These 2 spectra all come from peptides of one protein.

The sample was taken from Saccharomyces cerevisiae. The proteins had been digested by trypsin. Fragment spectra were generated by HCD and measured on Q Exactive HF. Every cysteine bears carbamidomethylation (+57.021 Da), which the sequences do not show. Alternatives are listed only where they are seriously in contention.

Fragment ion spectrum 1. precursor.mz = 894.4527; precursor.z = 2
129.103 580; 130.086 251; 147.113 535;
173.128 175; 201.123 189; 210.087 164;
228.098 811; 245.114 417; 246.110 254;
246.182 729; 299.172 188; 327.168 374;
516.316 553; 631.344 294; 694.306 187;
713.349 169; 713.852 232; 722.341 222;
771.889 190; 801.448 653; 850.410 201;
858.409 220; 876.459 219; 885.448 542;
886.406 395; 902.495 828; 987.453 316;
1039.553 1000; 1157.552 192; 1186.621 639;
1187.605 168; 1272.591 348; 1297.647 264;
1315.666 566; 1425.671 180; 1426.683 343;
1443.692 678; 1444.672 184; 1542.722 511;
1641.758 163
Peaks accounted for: y1 = 147.113, y2 = 246.182, y5 = 516.316, y6 = 631.344, y8 = 801.448, y9 = 902.495, y10 = 1039.553, y11 = 1186.621, y12 = 1315.666, b3 = 246.110, b8 = 886.406, b9 = 987.453, b11 = 1157.552, b12 = 1272.591, b15 = 1542.722, y1-18 = 129.103, y1-17 = 130.086, y12-18 = 1297.647, y13-17 = 1426.683, y13-17(2+) = 713.852, b3-18 = 228.098, b4-18 = 327.168, a8 = 858.409, parent-18(2+) = 885.448, internal TV-28 = 173.128, internal TV = 201.123
Ranking:
  GSTVQEFHTGIDNGVVK	99%

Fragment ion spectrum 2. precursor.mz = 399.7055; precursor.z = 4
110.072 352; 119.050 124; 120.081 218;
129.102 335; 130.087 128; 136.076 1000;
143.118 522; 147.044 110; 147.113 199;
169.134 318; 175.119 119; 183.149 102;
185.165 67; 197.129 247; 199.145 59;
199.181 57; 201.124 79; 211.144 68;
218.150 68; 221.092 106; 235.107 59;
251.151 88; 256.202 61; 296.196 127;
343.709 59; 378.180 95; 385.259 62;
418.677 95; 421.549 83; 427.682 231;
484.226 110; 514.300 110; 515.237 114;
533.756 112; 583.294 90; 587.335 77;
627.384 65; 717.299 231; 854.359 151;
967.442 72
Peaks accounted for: y1 = 147.113, y2 = 218.150, y3 = 378.180, y4 = 515.237, y6 = 717.299, y7 = 854.359, y7(2+) = 427.682, y8 = 967.442, y8(2+) = 484.226, y9(2+) = 533.756, y10(2+) = 583.294, y11(3+) = 421.549, b2 = 221.092, y1-18 = 129.102, y1-17 = 130.087, y2-17 = 201.124, y7-18(2+) = 418.677, internal PV-28 = 169.134, internal IP-28 = 183.149, internal PV = 197.129, internal VV = 199.145, internal IP = 211.144, internal LH = 251.151, internal PVV = 296.196, H immonium = 110.072, Y immonium = 136.076
Ranking:
  YGIPVVLHSDHCAK	99%

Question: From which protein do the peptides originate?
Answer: Fructose-bisphosphate aldolase (FBA1, P14540).

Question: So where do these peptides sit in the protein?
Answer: YGIPVVLHSDHCAK (101-114), GSTVQEFHTGIDNGVVK (269-285).

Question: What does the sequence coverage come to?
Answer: 31 of 359 amino acid residues (9%).